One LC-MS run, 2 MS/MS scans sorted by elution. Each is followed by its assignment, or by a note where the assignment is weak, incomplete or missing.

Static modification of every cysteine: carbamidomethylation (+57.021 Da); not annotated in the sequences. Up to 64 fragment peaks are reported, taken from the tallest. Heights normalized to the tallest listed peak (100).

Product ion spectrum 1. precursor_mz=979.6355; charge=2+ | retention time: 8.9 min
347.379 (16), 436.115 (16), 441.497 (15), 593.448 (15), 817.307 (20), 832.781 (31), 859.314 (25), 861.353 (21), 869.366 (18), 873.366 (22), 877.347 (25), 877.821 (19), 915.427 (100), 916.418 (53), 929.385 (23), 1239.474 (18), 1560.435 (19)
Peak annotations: -
Peptide call: unidentified

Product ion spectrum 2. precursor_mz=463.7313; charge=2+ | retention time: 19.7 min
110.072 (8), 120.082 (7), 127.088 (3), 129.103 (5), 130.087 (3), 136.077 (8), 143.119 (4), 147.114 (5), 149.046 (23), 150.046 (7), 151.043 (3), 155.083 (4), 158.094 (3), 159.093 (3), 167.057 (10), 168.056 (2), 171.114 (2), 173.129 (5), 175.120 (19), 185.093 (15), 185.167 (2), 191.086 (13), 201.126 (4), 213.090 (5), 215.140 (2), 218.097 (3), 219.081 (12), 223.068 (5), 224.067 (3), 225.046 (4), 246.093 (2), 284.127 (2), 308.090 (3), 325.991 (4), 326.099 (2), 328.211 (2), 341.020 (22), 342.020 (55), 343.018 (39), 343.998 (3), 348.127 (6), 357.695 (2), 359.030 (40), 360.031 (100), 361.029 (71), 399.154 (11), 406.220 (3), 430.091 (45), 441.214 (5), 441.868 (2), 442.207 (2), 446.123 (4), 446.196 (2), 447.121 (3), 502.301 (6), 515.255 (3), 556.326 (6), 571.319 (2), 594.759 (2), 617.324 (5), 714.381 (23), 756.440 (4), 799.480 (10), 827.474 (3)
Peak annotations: [(175.120, "y1"), (502.301, "y4"), (617.324, "y5"), (714.381, "y6"), (357.695, "y6^2+"), (406.220, "y7^2+"), (213.090, "b2"), (158.094, "y1-NH3"), (185.093, "a2")]
Peptide call: DPPDVLDR
Reliability: more likely than not

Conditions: Taxon: Homo sapiens. The study asks how VSTM2L regulates ferroptosis in prostate cancer cells through VDAC1. Flag-tagged VDAC1 or VSTM2L was immunoprecipitated from overexpressing LNCaP cells and co-precipitated proteins were identified by mass spectrometry. Anti-Flag immunoprecipitation with protein A/G agarose from LNCaP lysates, SDS-PAGE, Coomassie staining, excision of differential bands, in-gel digestion; LC-MS/MS on Q Exactive HF. Sample details: strain: LNCaP; material: cells; health: prostate cancer; genotype: overexpression of Flag-VDAC1; treatment: anti-Flag pull-down of VDAC1; extract: anti-Flag immunoprecipitate, gel bands. Protease: trypsin. The instrument was Q Exactive HF, and the fragmentation method was HCD.